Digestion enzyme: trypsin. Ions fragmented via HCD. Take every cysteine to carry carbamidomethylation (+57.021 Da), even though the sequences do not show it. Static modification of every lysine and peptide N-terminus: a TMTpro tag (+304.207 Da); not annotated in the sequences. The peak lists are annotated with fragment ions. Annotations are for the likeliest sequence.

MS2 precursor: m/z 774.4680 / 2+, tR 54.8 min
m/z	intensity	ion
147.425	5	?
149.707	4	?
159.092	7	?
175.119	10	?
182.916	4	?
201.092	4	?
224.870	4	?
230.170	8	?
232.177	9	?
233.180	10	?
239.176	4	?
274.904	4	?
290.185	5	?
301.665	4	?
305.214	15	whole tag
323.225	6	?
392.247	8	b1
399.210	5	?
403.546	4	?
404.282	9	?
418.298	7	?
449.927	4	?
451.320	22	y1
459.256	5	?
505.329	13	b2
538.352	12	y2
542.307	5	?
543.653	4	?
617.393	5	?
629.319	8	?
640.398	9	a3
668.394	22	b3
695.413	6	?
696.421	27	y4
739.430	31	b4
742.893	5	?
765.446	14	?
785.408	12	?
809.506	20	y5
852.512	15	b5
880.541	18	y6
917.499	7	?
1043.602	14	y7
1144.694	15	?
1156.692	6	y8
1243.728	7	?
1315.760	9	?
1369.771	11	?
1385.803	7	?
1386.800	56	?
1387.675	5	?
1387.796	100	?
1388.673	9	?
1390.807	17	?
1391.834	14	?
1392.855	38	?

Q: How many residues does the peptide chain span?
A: It contains 9 residues.

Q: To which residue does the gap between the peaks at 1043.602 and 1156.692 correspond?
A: They sit 113.090 apart, and that matches leucine or isoleucine (L/I) (residue mass 113.084).

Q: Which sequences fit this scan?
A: SLYALGTSK
Conf.: 0.99

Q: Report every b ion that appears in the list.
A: b1, b2, b3, b4 and b5.

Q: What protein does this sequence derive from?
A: Ryanodine receptor 2 (Ryr2, E9Q401), residues 3135 to 3143.

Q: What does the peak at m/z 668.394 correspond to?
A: At m/z 668.394 the ion is b3, which denotes the first 3 residues (SLY), charge 1+.

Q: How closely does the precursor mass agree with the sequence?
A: The deviation from the calculated m/z of 774.4681 is -0.1 ppm.